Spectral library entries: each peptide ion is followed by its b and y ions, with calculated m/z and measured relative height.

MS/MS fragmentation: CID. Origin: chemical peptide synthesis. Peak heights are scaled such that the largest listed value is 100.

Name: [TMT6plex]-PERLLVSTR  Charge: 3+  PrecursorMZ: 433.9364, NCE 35
x=175.119, int=20, ion=y1
x=231.637, int=2, ion=y4(2+)
x=276.167, int=8, ion=y2
x=288.179, int=2, ion=y5(2+)
x=306.687, int=73, ion=b3(2+)
x=344.721, int=2, ion=y6(2+)
x=363.199, int=45, ion=y3
x=419.771, int=98, ion=b5(2+)
x=422.772, int=100, ion=y7(2+)
x=456.266, int=43, ion=b2
x=462.267, int=60, ion=y4
x=469.305, int=27, ion=b6(2+)
x=512.821, int=35, ion=b7(2+)
x=563.345, int=73, ion=b8(2+)
x=575.351, int=30, ion=y5
x=688.435, int=25, ion=y6

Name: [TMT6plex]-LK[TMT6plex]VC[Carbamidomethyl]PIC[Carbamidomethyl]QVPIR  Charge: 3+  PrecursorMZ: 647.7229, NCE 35
x=288.203, int=2, ion=y2
x=343.254, int=23, ion=b1
x=350.760, int=34, ion=b2(2+)
x=385.256, int=15, ion=y3
x=386.710, int=26, ion=y6(2+)
x=400.294, int=30, ion=b3(2+)
x=480.309, int=100, ion=b4(2+)
x=484.324, int=10, ion=y4
x=491.779, int=8, ion=y8(2+)
x=528.836, int=13, ion=b5(2+)
x=571.794, int=31, ion=y9(2+)
x=585.378, int=45, ion=b6(2+)
x=612.383, int=23, ion=y5
x=621.328, int=13, ion=y10(2+)
x=665.393, int=19, ion=b7(2+)
x=700.512, int=8, ion=b2
x=729.422, int=69, ion=b8(2+)
x=772.413, int=37, ion=y6
x=778.956, int=63, ion=b9(2+)
x=799.581, int=21, ion=b3
x=827.483, int=5, ion=b10(2+)
x=884.025, int=11, ion=b11(2+)
x=885.497, int=18, ion=y7
x=959.611, int=6, ion=b4
x=982.550, int=53, ion=y8
x=1142.581, int=15, ion=y9
x=1169.748, int=2, ion=b6
x=1241.649, int=4, ion=y10
x=1329.779, int=1, ion=b7
x=1457.837, int=1, ion=b8

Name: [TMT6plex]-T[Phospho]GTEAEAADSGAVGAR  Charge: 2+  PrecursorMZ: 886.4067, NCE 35
x=303.178, int=7, ion=y3
x=366.685, int=1, ion=y8(2+)
x=402.246, int=5, ion=y4
x=411.184, int=23, ion=b1
x=468.206, int=11, ion=b2
x=473.283, int=4, ion=y5
x=502.244, int=2, ion=y11(2+)
x=530.305, int=11, ion=y6
x=537.762, int=2, ion=y12(2+)
x=569.253, int=5, ion=b3
x=602.284, int=6, ion=y13(2+)
x=617.337, int=100, ion=y7
x=652.807, int=4, ion=y14(2+)
x=681.318, int=9, ion=y15(2+)
x=698.296, int=34, ion=b4
x=732.363, int=15, ion=y8
x=769.333, int=20, ion=b5
x=803.401, int=21, ion=y9
x=874.438, int=24, ion=y10
x=898.376, int=12, ion=b6
x=969.413, int=11, ion=b7
x=1003.480, int=12, ion=y11
x=1040.450, int=10, ion=b8
x=1074.517, int=24, ion=y12
x=1155.477, int=42, ion=b9
x=1203.560, int=12, ion=y13
x=1242.509, int=4, ion=b10
x=1299.530, int=4, ion=b11
x=1304.608, int=4, ion=y14
x=1361.629, int=43, ion=y15
x=1370.567, int=4, ion=b12
x=1469.636, int=7, ion=b13
x=1526.657, int=2, ion=b14
x=1597.694, int=9, ion=b15

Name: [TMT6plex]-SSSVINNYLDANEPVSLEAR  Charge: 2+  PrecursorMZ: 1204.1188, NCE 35
x=375.199, int=1, ion=y3
x=404.234, int=2, ion=b2
x=488.283, int=2, ion=y4
x=491.266, int=8, ion=b3
x=543.283, int=1, ion=y10(2+)
x=575.315, int=6, ion=y5
x=590.335, int=15, ion=b4
x=657.338, int=1, ion=y12(2+)
x=674.383, int=2, ion=y6
x=703.419, int=15, ion=b5
x=771.436, int=41, ion=y7
x=817.462, int=16, ion=b6
x=900.479, int=6, ion=y8
x=931.505, int=14, ion=b7
x=958.989, int=3, ion=y17(2+)
x=1002.505, int=2, ion=y18(2+)
x=1014.521, int=17, ion=y9
x=1046.021, int=5, ion=y19(2+)
x=1085.559, int=100, ion=y10
x=1094.568, int=18, ion=b8
x=1207.652, int=1, ion=b9
x=1313.670, int=16, ion=y12
x=1322.679, int=70, ion=b10
x=1393.716, int=12, ion=b11
x=1476.733, int=13, ion=y13
x=1507.759, int=6, ion=b12
x=1590.776, int=14, ion=y14
x=1636.802, int=29, ion=b13
x=1704.819, int=22, ion=y15
x=1733.854, int=2, ion=b14
x=1817.903, int=15, ion=y16
x=1832.923, int=6, ion=b15
x=1916.971, int=4, ion=y17
x=1919.955, int=2, ion=b16

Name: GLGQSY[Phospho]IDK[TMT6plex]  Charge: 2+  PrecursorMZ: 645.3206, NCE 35
x=228.134, int=2, ion=b3
x=356.193, int=13, ion=b4
x=376.276, int=62, ion=y1
x=424.212, int=3, ion=y4(2+)
x=443.225, int=11, ion=b5
x=467.728, int=23, ion=y5(2+)
x=491.303, int=83, ion=y2
x=531.757, int=31, ion=y6(2+)
x=560.268, int=100, ion=y7(2+)
x=604.387, int=98, ion=y3
x=616.810, int=16, ion=y8(2+)
x=686.255, int=9, ion=b6
x=799.339, int=22, ion=b7
x=847.416, int=52, ion=y4
x=914.366, int=23, ion=b8
x=934.448, int=98, ion=y5
x=1119.528, int=2, ion=y7

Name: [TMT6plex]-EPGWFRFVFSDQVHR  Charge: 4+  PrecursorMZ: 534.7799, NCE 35
x=156.593, int=1, ion=y2(2+)
x=175.119, int=12, ion=y1
x=206.127, int=3, ion=y3(2+)
x=247.793, int=2, ion=y6(3+)
x=270.156, int=3, ion=y4(2+)
x=312.178, int=26, ion=y2
x=327.670, int=5, ion=y5(2+)
x=359.213, int=10, ion=b1
x=371.186, int=6, ion=y6(2+)
x=411.246, int=34, ion=y3
x=444.720, int=3, ion=y7(2+)
x=456.266, int=3, ion=b2
x=479.918, int=3, ion=y11(3+)
x=494.254, int=4, ion=y8(2+)
x=501.772, int=9, ion=b6(2+)
x=513.287, int=19, ion=b3
x=539.305, int=4, ion=y4
x=560.951, int=3, ion=y13(3+)
x=567.788, int=2, ion=y9(2+)
x=575.306, int=23, ion=b7(2+)
x=593.302, int=17, ion=y14(3+)
x=624.840, int=100, ion=b8(2+)
x=645.839, int=7, ion=y10(2+)
x=654.332, int=22, ion=y5
x=698.374, int=63, ion=b9(2+)
x=699.366, int=26, ion=b4
x=719.373, int=5, ion=y11(2+)
x=741.364, int=27, ion=y6
x=799.404, int=76, ion=b11(2+)
x=812.413, int=2, ion=y12(2+)
x=863.433, int=36, ion=b12(2+)
x=888.432, int=2, ion=y7
x=889.450, int=2, ion=y14(2+)
x=912.967, int=9, ion=b13(2+)

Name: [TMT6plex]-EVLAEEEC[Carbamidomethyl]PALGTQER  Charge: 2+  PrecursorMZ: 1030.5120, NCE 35
x=359.213, int=48, ion=b1
x=432.220, int=5, ion=y3
x=458.281, int=61, ion=b2
x=516.251, int=2, ion=y9(2+)
x=533.268, int=6, ion=y4
x=571.365, int=75, ion=b3
x=590.289, int=37, ion=y5
x=642.402, int=64, ion=b4
x=703.373, int=22, ion=y6
x=709.814, int=1, ion=y12(2+)
x=745.333, int=1, ion=y13(2+)
x=771.445, int=79, ion=b5
x=774.410, int=11, ion=y7
x=801.875, int=7, ion=y14(2+)
x=851.409, int=1, ion=y15(2+)
x=871.463, int=100, ion=y8
x=900.488, int=72, ion=b6
x=1031.494, int=3, ion=y9
x=1160.536, int=54, ion=y10
x=1189.561, int=65, ion=b8
x=1286.614, int=4, ion=b9
x=1289.579, int=71, ion=y11
x=1357.651, int=26, ion=b10
x=1418.622, int=50, ion=y12
x=1470.735, int=28, ion=b11
x=1489.659, int=73, ion=y13
x=1527.756, int=6, ion=b12
x=1602.743, int=48, ion=y14
x=1628.804, int=4, ion=b13
x=1701.811, int=25, ion=y15
x=1756.862, int=1, ion=b14
x=1885.905, int=13, ion=b15

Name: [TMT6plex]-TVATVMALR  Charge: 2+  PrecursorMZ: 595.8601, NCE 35
x=175.119, int=19, ion=y1
x=288.203, int=5, ion=y2
x=331.218, int=43, ion=b1
x=345.702, int=1, ion=y6(2+)
x=359.240, int=6, ion=y3
x=430.286, int=35, ion=b2
x=430.755, int=12, ion=y8(2+)
x=490.281, int=14, ion=y4
x=501.323, int=31, ion=b3
x=589.349, int=20, ion=y5
x=602.371, int=22, ion=b4
x=690.397, int=25, ion=y6
x=701.440, int=94, ion=b5
x=761.434, int=61, ion=y7
x=832.480, int=64, ion=b6
x=860.502, int=80, ion=y8
x=903.517, int=100, ion=b7
x=1016.601, int=57, ion=b8

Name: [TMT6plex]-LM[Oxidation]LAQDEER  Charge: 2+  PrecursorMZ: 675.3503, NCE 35
x=304.162, int=40, ion=y2
x=343.254, int=20, ion=b1
x=433.204, int=100, ion=y3
x=917.496, int=100, ion=b6
x=1046.539, int=40, ion=b7
x=1175.582, int=40, ion=b8

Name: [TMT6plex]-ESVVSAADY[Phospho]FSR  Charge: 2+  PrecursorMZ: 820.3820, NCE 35
x=262.151, int=2, ion=y2
x=359.213, int=24, ion=b1
x=409.219, int=3, ion=y3
x=419.660, int=2, ion=y6(2+)
x=446.245, int=29, ion=b2
x=545.313, int=46, ion=b3
x=644.382, int=58, ion=b4
x=652.249, int=99, ion=y4
x=731.414, int=26, ion=b5
x=767.276, int=16, ion=y5
x=802.451, int=49, ion=b6
x=838.313, int=19, ion=y6
x=873.488, int=19, ion=b7
x=909.350, int=25, ion=y7
x=988.515, int=100, ion=b8
x=996.382, int=59, ion=y8
x=1095.451, int=43, ion=y9
x=1194.519, int=12, ion=y10
x=1231.545, int=9, ion=b9
x=1281.551, int=31, ion=y11
x=1378.613, int=6, ion=b10
x=1465.645, int=7, ion=b11

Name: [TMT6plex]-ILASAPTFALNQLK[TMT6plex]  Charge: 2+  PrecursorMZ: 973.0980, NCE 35
x=343.254, int=17, ion=b1
x=376.276, int=11, ion=y1
x=456.338, int=23, ion=b2
x=489.360, int=7, ion=y2
x=527.375, int=28, ion=b3
x=614.407, int=37, ion=b4
x=617.418, int=5, ion=y3
x=630.879, int=2, ion=y9(2+)
x=685.445, int=50, ion=b5
x=731.461, int=14, ion=y4
x=801.974, int=1, ion=y13(2+)
x=844.545, int=10, ion=y5
x=883.545, int=4, ion=b7
x=915.582, int=13, ion=y6
x=1030.613, int=6, ion=b8
x=1062.651, int=6, ion=y7
x=1101.651, int=7, ion=b9
x=1163.699, int=3, ion=y8
x=1214.735, int=6, ion=b10
x=1260.751, int=100, ion=y9
x=1328.778, int=4, ion=b11
x=1331.788, int=16, ion=y10
x=1418.820, int=23, ion=y11
x=1456.836, int=5, ion=b12
x=1489.858, int=18, ion=y12
x=1569.920, int=7, ion=b13
x=1602.942, int=16, ion=y13

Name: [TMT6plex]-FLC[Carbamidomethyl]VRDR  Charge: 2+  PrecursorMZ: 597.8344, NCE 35
x=175.119, int=14, ion=y1
x=273.161, int=1, ion=y4(2+)
x=290.146, int=3, ion=y2
x=377.239, int=5, ion=b1
x=453.265, int=1, ion=b5(2+)
x=490.323, int=5, ion=b2
x=510.779, int=38, ion=b6(2+)
x=545.315, int=2, ion=y4
x=650.353, int=3, ion=b3
x=705.346, int=1, ion=y5
x=749.422, int=2, ion=b4
x=818.430, int=7, ion=y6
x=905.523, int=5, ion=b5
x=1020.550, int=100, ion=b6